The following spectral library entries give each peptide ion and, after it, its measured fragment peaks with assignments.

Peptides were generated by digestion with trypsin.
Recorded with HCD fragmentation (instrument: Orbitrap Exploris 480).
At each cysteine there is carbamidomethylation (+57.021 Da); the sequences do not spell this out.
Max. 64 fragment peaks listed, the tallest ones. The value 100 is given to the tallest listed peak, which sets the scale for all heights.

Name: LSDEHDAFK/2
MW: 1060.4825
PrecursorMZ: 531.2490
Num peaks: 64
110.071 26 H immonium
112.087 4
115.086 5
120.081 11 F immonium
129.102 44 y1-H2O
130.086 24 y1-NH3
136.076 6
147.113 32 y1
166.061 4
171.113 7
173.128 7 a2
175.119 20
185.129 4
199.181 9
201.124 5 b2
227.176 4
234.145 5
258.145 6
284.103 4
301.130 12
341.230 9
368.120 8
397.728 4
406.735 27
429.728 4
438.734 26
442.277 4
470.272 28
474.707 8 y8++
508.218 5
509.271 6
568.199 4
571.319 9
576.294 4
584.193 4
599.315 23
614.361 17
617.302 5 y5
642.357 14
655.232 6
666.358 6
676.352 4
678.363 5
684.366 4
690.348 5
696.331 7
697.317 10
699.354 4
708.297 5
714.341 100
715.411 18
725.395 5
726.390 6
730.353 5
779.407 11
791.402 4
802.298 4
812.462 12
819.329 10
837.339 6
861.371 8 y7
876.460 5
948.405 14 y8
950.421 6
Assignment confidence: very high

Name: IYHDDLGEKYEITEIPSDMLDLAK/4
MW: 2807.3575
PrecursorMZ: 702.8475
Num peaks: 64
110.071 17 H immonium
120.081 24
129.102 25 y1-H2O
130.065 6
130.086 10 y1-NH3
136.076 38 Y immonium
147.113 19 y1
157.097 12 internal PS-CO
159.092 14
185.092 12 internal PS
197.129 10 internal IT-H2O
201.124 8 y2-NH3
213.087 7 internal TE-H2O
215.139 15 internal IT
218.150 8 y2
231.099 11 internal TE
233.165 21
249.160 11 a2
261.160 20
293.113 13 internal YE
300.119 17 internal PSD
331.234 13 y3
344.181 7 internal EIT
414.213 18 b3
431.159 8 internal PSDM
446.261 16 y4
495.252 91 y9++
529.240 7 b4
544.243 12 internal PSDML
559.345 14 y5
644.267 16 b5
659.266 24 internal PSDMLD
682.312 30 b11++
690.386 12 y6
715.825 8
723.830 11
724.853 8
732.836 9
738.854 14 b12++
757.349 18 b6
764.382 6
772.357 10
780.372 15 b13-H2O++
788.351 7
789.376 12 b13++
797.354 8
805.413 27 y7
814.370 8 b7
843.390 7
844.893 10 b14-H2O++
853.897 18 b14++
892.444 53 y8
902.426 11
930.527 12
943.415 30 b8
960.441 11
971.485 9 y9-H2O
989.496 100 y9
995.497 8
1015.511 11
1031.573 20
1071.510 8 b9
1144.659 12
1363.616 8 b11
Assignment confidence: very high

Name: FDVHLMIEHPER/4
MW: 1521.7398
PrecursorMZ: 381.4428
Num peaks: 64
110.071 56 H immonium
115.086 6
120.081 100 F immonium
129.102 8
130.086 4
136.076 5
143.118 4
147.113 7
159.113 3
166.061 3
169.133 3
175.119 12 y1
185.165 5
187.108 12
187.144 3
201.111 10 y3++
201.123 2
215.139 2 internal IE-CO
217.137 8 internal LM-CO
223.156 5 internal HL-CO
229.118 3
237.135 3 internal VH
243.134 2 internal IE
245.132 4 internal LM
251.150 5 internal HL
260.198 3
267.108 2 internal EH
269.641 6 y4++
275.207 2
283.104 3
304.161 5 y2
334.153 2
342.202 2
344.195 2
351.166 4
352.161 8 internal DVH
365.246 3
384.187 2 y3-NH3
387.866 19 y9+++
388.292 2
390.704 6 y6++
401.214 33 y3
456.224 5 y7++
459.233 3 y11+++
459.567 3 y11+++ isotope
465.246 5 internal DVHL
495.274 2 internal HLMI
508.313 6
512.765 6 y8++
538.273 12 y4
550.323 2
581.295 4 y9++
596.282 5
616.402 6
621.397 7
624.315 4
667.314 9 y5
692.435 2
709.370 3
729.484 2
780.398 5 y6
838.414 2
911.438 7 y7
1024.526 2 y8
Assignment confidence: very high

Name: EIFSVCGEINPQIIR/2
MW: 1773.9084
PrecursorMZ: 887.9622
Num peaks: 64
110.071 22
120.081 67 F immonium
129.102 35
130.086 10
133.043 8 C(cam) immonium
136.076 37
143.118 7
147.113 16
159.091 9
171.149 7
173.128 7
175.119 39 y1
183.149 7
185.128 7
185.165 12
187.144 7
197.129 12
199.181 8
200.140 8 internal IN-CO
201.124 13
211.144 9
213.160 12
215.139 47 a2
217.097 15 internal FS-H2O
225.123 8 b2-H2O
226.118 7 internal PQ
228.135 10 internal IN
229.118 13
235.108 12 internal FS
242.151 7 internal QI
243.134 37 b2
244.093 7
251.103 14
279.098 18
288.203 12 y2
316.168 7
327.203 11
347.101 9 internal CGE
372.195 6 b3-H2O
392.183 7
441.213 18
459.224 19 b4-H2O
477.236 7 b4
482.193 7
555.244 14
613.284 9
626.399 38 y5
632.215 10
740.442 28 y6
769.378 11
844.438 7
853.525 23 y7
878.921 10
880.405 7
982.571 10 y8
1011.488 9
1039.590 54 y9
1041.611 6
1182.594 12 y10-NH3
1199.619 100 y10
1254.634 7
1298.693 22 y11
1385.721 23 y12
1532.800 7 y13
Assignment confidence: very high

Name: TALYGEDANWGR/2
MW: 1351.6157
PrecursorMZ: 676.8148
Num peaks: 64
110.071 19
118.608 3
120.081 5
129.102 10
136.076 35 Y immonium
145.097 34 a2
147.113 5
157.133 4 internal AL-CO
159.091 3 W immonium
173.092 65 b2
175.119 9 y1
185.128 2 internal AL
187.071 2 internal GE
200.139 6
201.123 3
209.103 13
215.139 2
221.092 3 internal YG
228.134 2
229.118 5
232.141 7 y2
241.155 8
246.182 3
249.160 18 internal LY-CO
251.151 4
277.154 3 internal LY
286.176 23 b3
314.171 3
317.218 3
320.135 4
338.146 9
360.158 4
364.235 2
401.192 2 y3-NH3
418.220 5 y3
423.235 3
427.255 4
431.196 9
435.271 2
448.258 5
451.230 21
519.293 4
532.262 7 y4
536.319 10
546.305 2
564.314 39
598.428 3
603.299 31 y5
606.361 2
613.367 4
632.377 3
649.403 9
659.392 2
718.326 22 y6
796.393 5
841.551 2
847.368 12 y7
886.379 3 y8-H2O
887.369 4 y8-NH3
904.389 100 y8
1050.427 3 y9-NH3
1067.453 75 y9
1126.683 4
1180.538 17 y10
Assignment confidence: very high

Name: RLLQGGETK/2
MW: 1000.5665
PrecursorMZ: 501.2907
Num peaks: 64
110.071 56
112.087 5 R-NH3 immonium
115.087 4
120.081 4
129.102 100 y1-H2O
130.086 39 y1-NH3
136.076 7
147.113 95 y1
157.109 4
166.086 18
175.119 20
183.113 4
195.088 9
197.129 4
209.104 5 y4-NH3++
209.140 5
215.139 33
225.124 8
230.150 9 y2-H2O
237.135 4
242.186 14
243.134 82
247.112 5
248.161 33 y2
260.197 99
286.153 6
338.207 5
356.218 12
359.192 4 y3-H2O
373.280 11
383.276 4 b3
386.203 3
401.703 4
403.230 11
415.700 7
420.241 4
437.223 4
451.218 8
460.727 5
469.775 5
470.273 12
484.313 84
485.270 10
491.246 4 y5
492.285 14 precursor-H2O++
492.729 11
511.336 10 b4
596.312 4
625.377 19 b6
628.342 5
632.318 4
685.399 5
709.397 4
726.425 27 a7
737.396 5 b7-NH3
754.420 58 b7
756.435 30
810.443 4
811.447 5
827.473 15 a8
838.451 3
839.474 4
855.467 14 b8
873.482 4
Assignment confidence: very high